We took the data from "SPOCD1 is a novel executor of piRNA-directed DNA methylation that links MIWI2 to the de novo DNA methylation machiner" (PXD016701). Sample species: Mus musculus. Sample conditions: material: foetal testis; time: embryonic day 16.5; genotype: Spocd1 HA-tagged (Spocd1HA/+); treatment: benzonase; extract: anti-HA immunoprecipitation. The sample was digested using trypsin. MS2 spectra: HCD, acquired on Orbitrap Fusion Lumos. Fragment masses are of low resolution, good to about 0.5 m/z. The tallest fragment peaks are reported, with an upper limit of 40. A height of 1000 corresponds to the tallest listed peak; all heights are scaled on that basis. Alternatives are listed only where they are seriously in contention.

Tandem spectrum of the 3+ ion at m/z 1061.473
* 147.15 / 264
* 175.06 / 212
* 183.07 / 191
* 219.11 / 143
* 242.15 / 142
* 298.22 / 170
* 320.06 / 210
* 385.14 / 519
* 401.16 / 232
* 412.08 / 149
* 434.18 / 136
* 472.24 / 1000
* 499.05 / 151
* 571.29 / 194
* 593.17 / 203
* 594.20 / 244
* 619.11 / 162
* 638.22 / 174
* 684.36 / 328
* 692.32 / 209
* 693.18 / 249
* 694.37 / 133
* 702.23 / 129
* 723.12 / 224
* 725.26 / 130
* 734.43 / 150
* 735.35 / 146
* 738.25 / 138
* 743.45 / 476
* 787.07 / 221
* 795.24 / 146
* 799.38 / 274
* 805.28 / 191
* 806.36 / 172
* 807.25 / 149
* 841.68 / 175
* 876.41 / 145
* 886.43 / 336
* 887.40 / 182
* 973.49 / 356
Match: SMSSEGENSEGSDGGAQSPLSNTSSDLVSPLR [0.90]
Modified residues: none | Calculated mass: 3181.3953 Da | Backbone bonds with an ion: 11 of 31 | Precursor neutral mass: 3181.397 Da | Residues the ladder does not order: S1-M2, S3-Q17, P19-T23, P30-L31
Fragment matches:
* 147.15 / 264 <?>
* 175.06 / 212 <y1>
* 183.07 / 191 <?>
* 219.11 / 143 <b2>
* 242.15 / 142 <?>
* 298.22 / 170 <?>
* 320.06 / 210 <?>
* 385.14 / 519 <y3>
* 401.16 / 232 <?>
* 412.08 / 149 <?>
* 434.18 / 136 <?>
* 472.24 / 1000 <y4>
* 499.05 / 151 <?>
* 571.29 / 194 <y5>
* 593.17 / 203 <?>
* 594.20 / 244 <?>
* 619.11 / 162 <?>
* 638.22 / 174 <?>
* 684.36 / 328 <y6>
* 692.32 / 209 <?>
* 693.18 / 249 <?>
* 694.37 / 133 <?>
* 702.23 / 129 <?>
* 723.12 / 224 <?>
* 725.26 / 130 <?>
* 734.43 / 150 <?>
* 735.35 / 146 <?>
* 738.25 / 138 <?>
* 743.45 / 476 <y14 2+>
* 787.07 / 221 <y15 2+>
* 795.24 / 146 <?>
* 799.38 / 274 <y7>
* 805.28 / 191 <?>
* 806.36 / 172 <?>
* 807.25 / 149 <?>
* 841.68 / 175 <?>
* 876.41 / 145 <?>
* 886.43 / 336 <y8>
* 887.40 / 182 <y8 isotope>
* 973.49 / 356 <y9>